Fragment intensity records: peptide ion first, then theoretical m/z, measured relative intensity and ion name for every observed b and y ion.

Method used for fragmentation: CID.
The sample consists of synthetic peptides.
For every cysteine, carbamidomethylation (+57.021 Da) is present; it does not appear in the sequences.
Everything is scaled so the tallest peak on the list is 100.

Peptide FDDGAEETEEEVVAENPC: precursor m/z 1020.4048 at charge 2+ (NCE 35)
1764.708|31 b(16)
1650.665|69 b(15)
1605.658|2 y(14)
1534.621|2 y(13)
1521.623|18 b(14)
1450.586|100 b(13)
1405.579|4 y(12)
1351.517|56 b(12)
1276.536|9 y(11)
1252.449|18 b(11)
1175.489|2 y(10)
1123.406|13 b(10)
1046.446|6 y(9)
994.364|26 b(9)
917.403|22 y(8)
865.321|12 b(8)
788.361|14 y(7)
764.273|9 b(7)
689.292|40 y(6)
635.231|4 b(6)
590.224|56 y(5)
519.187|11 y(4)
506.188|3 b(5)
435.151|1 b(4)
390.144|30 y(3)
378.130|1 b(3)

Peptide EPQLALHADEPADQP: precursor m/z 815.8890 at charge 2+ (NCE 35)
1515.707|2 b(14)
1404.675|1 y(13)
1387.649|9 b(13)
1276.617|1 y(12)
1272.622|3 b(12)
1201.585|1 b(11)
1163.533|1 y(11)
1104.532|40 b(10)
1092.496|2 y(10)
979.412|2 y(9)
975.489|5 b(9)
860.462|1 b(8)
842.353|2 y(8)
789.425|2 b(7)
771.316|3 y(7)
758.357|100 b(14)++
751.368|1 y(14)++
702.841|6 y(13)++
694.328|4 b(13)++
656.289|3 y(6)
652.366|2 b(6)
636.815|1 b(12)++
601.296|1 b(11)++
582.270|1 y(11)++
552.770|1 b(10)++
539.282|1 b(5)
527.246|32 y(5)
488.248|1 b(9)++
468.245|1 b(4)
430.193|1 y(4)
395.216|2 b(7)++
359.156|1 y(3)
355.161|1 b(3)
244.129|2 y(2)
227.103|1 b(2)

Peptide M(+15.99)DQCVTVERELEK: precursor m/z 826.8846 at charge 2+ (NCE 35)
1506.656|7 b(12)
1390.699|3 y(11)
1377.614|16 b(11)
1264.530|12 b(10)
1262.641|15 y(10)
1135.487|4 b(9)
1102.610|13 y(9)
1003.542|30 y(8)
902.494|14 y(7)
850.343|2 b(7)
803.426|46 y(6)
753.832|17 b(12)++
753.367|17 y(12)++
751.275|33 b(6)
695.853|100 y(11)++
689.310|12 b(11)++
674.383|32 y(5)
650.227|16 b(5)
568.247|5 b(9)++
551.809|5 y(9)++
551.159|9 b(4)
518.282|7 y(4)
502.275|2 y(8)++
402.217|5 y(6)++
391.128|18 b(3)
389.239|10 y(3)
276.155|7 y(2)
263.070|3 b(2)

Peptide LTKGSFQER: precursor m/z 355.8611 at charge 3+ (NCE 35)
851.437|1 y(7)
762.414|1 b(7)
723.342|3 y(6)
666.321|1 y(5)
634.356|1 b(6)
579.289|1 y(4)
487.287|1 b(5)
476.746|100 y(8)++
446.232|1 b(8)++
432.220|13 y(3)
426.222|41 y(7)++
400.255|1 b(4)
381.711|5 b(7)++
362.175|1 y(6)++
317.682|5 b(6)++
304.162|28 y(2)
290.148|3 y(4)++
244.147|1 b(5)++
216.614|2 y(3)++
215.139|5 b(2)
175.119|2 y(1)
172.121|1 b(3)++
152.584|1 y(2)++

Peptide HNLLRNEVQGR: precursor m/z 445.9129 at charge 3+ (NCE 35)
976.532|1 b(8)
877.464|1 b(7)
858.454|1 y(7)
748.421|1 b(6)
702.353|2 y(6)
634.378|1 b(5)
599.836|100 y(10)++
588.310|1 y(5)
581.310|1 b(10)++
552.799|2 b(9)++
542.815|41 y(9)++
488.770|2 b(8)++
486.273|6 y(8)++
478.277|2 b(4)
459.267|5 y(4)
439.236|4 b(7)++
429.731|3 y(7)++
374.714|1 b(6)++
365.193|3 b(3)
360.199|3 y(3)
317.693|2 b(5)++
252.109|6 b(2)
232.140|1 y(2)
230.137|1 y(4)++
183.100|1 b(3)++
175.119|1 y(1)

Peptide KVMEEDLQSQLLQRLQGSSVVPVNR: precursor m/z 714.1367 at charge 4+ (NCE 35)
1552.892|1 y(14)
1414.725|1 b(12)
1313.684|1 y(23)++
1311.749|1 y(12)
1301.641|1 b(11)
1283.189|1 b(23)++
1233.655|1 b(22)++
1188.557|1 b(10)
1185.128|8 b(21)++
1183.643|1 y(21)++
1155.648|1 y(11)
1135.594|26 b(20)++
1086.060|11 b(19)++
1061.608|1 y(19)++
1060.498|1 b(9)
1042.564|12 y(10)
1042.544|12 b(18)++
999.028|11 b(17)++
973.466|5 b(8)
970.517|35 b(16)++
941.037|5 y(17)++
914.505|11 y(9)
909.148|5 y(24)+++
906.488|35 b(15)++
897.521|4 y(16)++
876.125|2 y(23)+++
857.484|2 y(8)
855.795|2 b(23)+++
849.946|21 b(14)++
845.407|4 b(7)
833.492|7 y(15)++
822.772|3 b(22)+++
789.431|2 y(21)+++
776.950|15 y(14)++
771.895|8 b(13)++
770.452|9 y(7)
757.398|26 b(20)+++
732.323|3 b(6)
724.376|5 b(19)+++
720.408|3 y(13)++
708.075|1 y(19)+++
707.866|1 b(12)++
695.365|19 b(18)+++
683.420|25 y(6)
670.380|4 y(18)+++
666.354|18 b(17)+++
656.378|6 y(12)++
651.324|20 b(11)++
647.347|13 b(16)+++
617.296|2 b(5)
604.661|16 b(15)+++
598.683|1 y(16)+++
594.782|4 b(10)++
584.352|60 y(5)
578.328|5 y(11)++
530.753|2 b(9)++
521.786|4 y(10)++
518.302|1 y(14)+++
488.254|3 b(4)
487.237|6 b(8)++
485.283|100 y(4)
480.607|1 y(13)+++
457.756|2 y(9)++
429.246|1 y(8)++
423.207|1 b(7)++
388.230|2 y(3)
385.730|1 y(7)++
366.665|1 b(6)++
359.211|1 b(3)
342.214|1 y(6)++
309.152|1 b(5)++
292.679|5 y(5)++
289.162|1 y(2)
243.145|5 y(4)++
228.171|1 b(2)

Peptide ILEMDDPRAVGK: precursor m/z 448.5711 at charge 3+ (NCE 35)
988.488|1 y(9)
970.466|1 b(8)
857.448|1 y(8)
742.421|1 y(7)
717.312|26 b(6)
627.394|2 y(6)
615.811|11 y(11)++
602.285|1 b(5)
599.300|1 b(11)++
570.790|1 b(10)++
559.269|76 y(10)++
530.341|1 y(5)
521.255|1 b(9)++
494.748|8 y(9)++
487.258|1 b(4)
485.737|1 b(8)++
429.227|2 y(8)++
374.240|1 y(4)
371.714|1 y(7)++
356.218|2 b(3)
314.200|100 y(6)++
303.203|1 y(3)
265.674|1 y(5)++
227.175|8 b(2)
204.134|1 y(2)
147.113|1 y(1)

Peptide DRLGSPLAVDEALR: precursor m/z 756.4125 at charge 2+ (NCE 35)
1337.706|5 b(13)
1240.690|6 y(12)
1224.622|2 b(12)
1153.585|6 b(11)
1127.605|4 y(11)
1070.584|2 y(10)
1024.542|31 b(10)
983.552|11 y(9)
909.515|8 b(9)
886.499|1 y(8)
810.447|3 b(8)
773.415|3 y(7)
739.410|3 b(7)
702.378|2 y(6)
698.899|100 y(13)++
669.357|1 b(13)++
626.326|1 b(6)
612.815|1 b(12)++
603.310|3 y(5)
577.296|1 b(11)++
564.306|1 y(11)++
535.796|1 y(10)++
529.273|1 b(5)
492.280|1 y(9)++
488.283|28 y(4)
455.261|1 b(9)++
442.241|1 b(4)
405.727|1 b(8)++
387.211|1 y(7)++
385.219|1 b(3)
370.208|1 b(7)++
359.240|5 y(3)
288.203|1 y(2)
272.135|2 b(2)

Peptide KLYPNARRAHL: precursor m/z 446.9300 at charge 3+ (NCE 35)
1070.622|1 b(9)
934.533|1 y(8)
723.437|1 y(6)
687.382|1 b(6)
652.400|1 y(5)
616.345|1 b(5)
605.844|100 y(10)++
549.302|36 y(9)++
535.815|3 b(9)++
502.302|1 b(4)
500.296|1 b(8)++
496.299|1 y(4)
467.770|7 y(8)++
422.245|1 b(7)++
419.244|1 y(7)++
362.222|1 y(6)++
340.198|1 y(3)
326.704|1 y(5)++
308.676|1 b(5)++
269.161|3 y(2)
242.186|1 b(2)
203.128|1 b(3)++
170.603|1 y(3)++
135.084|1 y(2)++
132.102|1 y(1)

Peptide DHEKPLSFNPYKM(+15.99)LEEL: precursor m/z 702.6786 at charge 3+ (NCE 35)
1499.745|1 y(12)
1456.722|1 b(12)
1386.661|1 y(11)
1328.627|1 b(11)
1299.629|1 y(10)
1165.564|1 b(10)
1152.561|2 y(9)
1068.511|11 b(9)
1038.518|21 y(8)
996.001|1 y(16)++
987.967|76 b(16)++
954.468|5 b(8)
941.465|4 y(7)
927.471|12 y(15)++
923.446|100 b(15)++
862.950|2 y(14)++
858.924|26 b(14)++
807.400|2 b(7)
802.382|6 b(13)++
798.903|3 y(13)++
778.401|8 y(6)
750.376|2 y(12)++
728.865|5 b(12)++
720.367|4 b(6)
693.834|19 y(11)++
664.817|20 b(11)++
650.318|11 y(10)++
650.307|11 y(5)
607.283|6 b(5)
583.285|5 b(10)++
576.784|5 y(9)++
534.759|13 b(9)++
519.762|20 y(8)++
510.231|5 b(4)
503.271|5 y(4)
477.738|4 b(8)++
471.236|1 y(7)++
404.203|1 b(7)++
390.187|3 y(3)
382.136|4 b(3)
360.687|1 b(6)++
304.145|1 b(5)++
261.145|5 y(2)
253.093|4 b(2)

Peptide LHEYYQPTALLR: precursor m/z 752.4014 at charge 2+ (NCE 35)
1390.711|1 y(11)
1329.684|7 b(11)
1253.652|100 y(10)
1216.600|4 b(10)
1124.610|57 y(9)
1103.516|4 b(9)
1032.479|1 b(8)
961.547|48 y(8)
931.431|1 b(7)
834.378|48 b(6)
798.483|37 y(7)
706.320|26 b(5)
695.859|49 y(11)++
670.425|70 y(6)
665.346|1 b(11)++
627.330|1 y(10)++
573.372|2 y(5)
552.261|1 b(9)++
543.256|16 b(4)
481.277|1 y(8)++
472.324|3 y(4)
466.219|1 b(7)++
401.287|3 y(3)
399.745|1 y(7)++
380.193|33 b(3)
335.716|1 y(6)++
288.203|2 y(2)
251.150|33 b(2)